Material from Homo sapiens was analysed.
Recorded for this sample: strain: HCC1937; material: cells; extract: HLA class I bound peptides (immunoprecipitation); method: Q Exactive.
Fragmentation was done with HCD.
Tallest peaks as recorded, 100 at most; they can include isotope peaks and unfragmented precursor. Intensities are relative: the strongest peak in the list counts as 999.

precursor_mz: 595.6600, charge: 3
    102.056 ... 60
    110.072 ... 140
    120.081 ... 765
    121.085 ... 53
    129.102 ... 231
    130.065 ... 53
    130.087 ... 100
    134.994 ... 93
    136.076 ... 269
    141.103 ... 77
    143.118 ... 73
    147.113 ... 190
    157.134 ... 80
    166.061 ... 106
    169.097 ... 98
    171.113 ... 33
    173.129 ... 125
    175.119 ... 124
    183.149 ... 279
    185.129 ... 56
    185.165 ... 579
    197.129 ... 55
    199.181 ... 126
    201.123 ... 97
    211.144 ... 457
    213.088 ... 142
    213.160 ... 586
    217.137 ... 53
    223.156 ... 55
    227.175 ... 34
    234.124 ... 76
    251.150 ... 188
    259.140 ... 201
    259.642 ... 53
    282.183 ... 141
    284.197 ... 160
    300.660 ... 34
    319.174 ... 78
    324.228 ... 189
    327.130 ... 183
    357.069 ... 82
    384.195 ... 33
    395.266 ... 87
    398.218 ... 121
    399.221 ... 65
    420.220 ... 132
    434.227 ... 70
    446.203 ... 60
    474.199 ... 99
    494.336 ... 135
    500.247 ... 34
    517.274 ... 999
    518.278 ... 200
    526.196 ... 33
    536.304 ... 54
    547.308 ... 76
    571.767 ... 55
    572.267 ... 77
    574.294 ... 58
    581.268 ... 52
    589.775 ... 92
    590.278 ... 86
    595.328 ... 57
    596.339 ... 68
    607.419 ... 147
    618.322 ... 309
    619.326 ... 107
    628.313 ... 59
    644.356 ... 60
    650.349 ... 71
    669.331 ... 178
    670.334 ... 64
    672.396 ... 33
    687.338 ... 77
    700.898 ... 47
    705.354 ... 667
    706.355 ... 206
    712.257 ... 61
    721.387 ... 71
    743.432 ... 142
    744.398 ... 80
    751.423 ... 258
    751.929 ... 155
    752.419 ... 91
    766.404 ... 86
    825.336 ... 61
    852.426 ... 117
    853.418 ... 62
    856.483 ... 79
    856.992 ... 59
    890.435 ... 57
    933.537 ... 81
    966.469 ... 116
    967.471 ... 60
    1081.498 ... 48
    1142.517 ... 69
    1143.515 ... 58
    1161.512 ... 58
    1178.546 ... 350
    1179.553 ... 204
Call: VLAPILPDNFSTPTGSR
Confidence: 99%
PTMs: none; Calculated mass: 1783.9468 Da; Cleavages seen: 13 of 16; Protein: Inner centromere protein (INCENP, Q9NQS7); Protein positions: 281-297; Protein's organism: Homo sapiens; Observed mass: 1783.958 Da
Matched peaks: imm F (120.081), imm F M+1 (121.085), int AP-28 (141.103), int LA-28 (157.134), int AP (169.097), y1 (175.119), int PI-28 (183.149), int LA (185.129), a2 (185.165), int IL-28 (199.181), int PI (211.144), int PD (213.088), b2 (213.160), int IL (227.175), y5^2+ (259.140), y5^2+ M+1 (259.642), int LAP (282.183), b3 (284.197), y6-18^2+ (300.660), y3 (319.174), int PIL (324.228), int PDN (327.130), int LAPI (395.266), y4 (420.220), int PDNF (474.199), b5 (494.336), y5-17 (500.247), y5 (517.274), y5 M+1 (518.278), y11-17^2+ (581.268), y11^2+ (589.775), y11^2+ M+1 (590.278), b6 (607.419), y6 (618.322), y6 M+1 (619.326), int PILPDN (650.349), y7-18 (687.338), y7 (705.354), y7 M+1 (706.355), y8 (852.426), b9 (933.537), y9 (966.469), y9 M+1 (967.471), y10 (1081.498), y11-17 (1161.512), y11 (1178.546), y11 M+1 (1179.553)